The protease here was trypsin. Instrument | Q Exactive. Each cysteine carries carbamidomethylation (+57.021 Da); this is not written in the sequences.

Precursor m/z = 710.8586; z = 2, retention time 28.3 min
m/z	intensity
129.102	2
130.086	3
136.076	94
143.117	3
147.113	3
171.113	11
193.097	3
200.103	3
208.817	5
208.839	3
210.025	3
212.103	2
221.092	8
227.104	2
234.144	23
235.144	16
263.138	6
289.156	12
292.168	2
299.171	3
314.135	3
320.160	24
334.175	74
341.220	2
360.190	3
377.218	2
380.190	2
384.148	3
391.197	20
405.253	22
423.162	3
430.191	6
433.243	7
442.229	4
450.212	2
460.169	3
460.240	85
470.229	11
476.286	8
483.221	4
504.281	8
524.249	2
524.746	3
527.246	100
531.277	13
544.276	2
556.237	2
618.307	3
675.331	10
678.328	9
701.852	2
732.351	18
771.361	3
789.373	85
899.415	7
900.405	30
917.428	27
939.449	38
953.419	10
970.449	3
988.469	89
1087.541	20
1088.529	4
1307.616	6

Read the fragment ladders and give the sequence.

Precursor: m/z 710.8586; charge: 2+; neutral mass: 1419.703 Da.

y series | from C-terminus | start H2O + H+ (19.018):
y1 147.113: +128.095 = K
y2 234.144: +87.031 = S
y4 460.240: +226.096 = a gap that fits E + P (order open)
y5 531.277: +71.037 = A
y6 618.307: +87.030 = S
y7 675.331: +57.024 = G
y8 732.351: +57.020 = G
y9 789.373: +57.022 = G
y10 917.428: +128.055 = Q
y11 988.469: +71.041 = A
y12 1087.541: +99.072 = V
y14 1307.616: +220.075 = a gap that fits G + Y (order open)
Going from the last y ion to the whole peptide (MH+): 113.09 = L/I

b series (read from the N-terminus; start 1.007, a proton):
b2 171.113: +170.106 = a gap that fits A + V, or G + L/I (order open)
b3 334.175: +163.062 = Y
b4 433.243: +99.068 = V
b5 504.281: +71.038 = A

Between the cleavages of b 171.113 and y 1307.616, by the precursor mass: 57.01 = G

Result: LGYVAQGGGSA<gap 226.096>SK, incomplete where a mass is shown. L is written for L/I.

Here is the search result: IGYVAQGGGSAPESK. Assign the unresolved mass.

226.096 Da is PE, whose residues add up to 226.095.
The whole peptide comes to 1419.699 Da, against 1419.703 measured.

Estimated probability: 99%
Peak annotations: 129.102 [y1-H2O]; 130.086 [y1-NH3]; 136.076 [imm(Y)]; 143.117 [a2]; 147.113 [y1]; 171.113 [b2]; 193.097 [internal-GY-CO]; 200.103 [internal-AQ]; 221.092 [internal-GY]; 227.104 [internal-PE]; 234.144 [y2]; 235.144 [internal-YV-CO]; 263.138 [internal-YV]; 299.171 [internal-VAQ]; 314.135 [internal-PES]; 320.160 [internal-GYV]; 334.175 [b3]; 391.197 [internal-GYVA]; 433.243 [b4]; 442.229 [y4-H2O]; 450.212 [y10-H2O++]; 460.240 [y4]; 476.286 [a5]; 504.281 [b5]; 531.277 [y5]; 544.276 [y12++]; 618.307 [y6]; 675.331 [y7]; 701.852 [p-H2O++]; 732.351 [y8]; 771.361 [y9-H2O]; 789.373 [y9]; 899.415 [y10-H2O]; 900.405 [y10-NH3]; 917.428 [y10]; 970.449 [y11-H2O]; 988.469 [y11]; 1087.541 [y12]; 1307.616 [y14]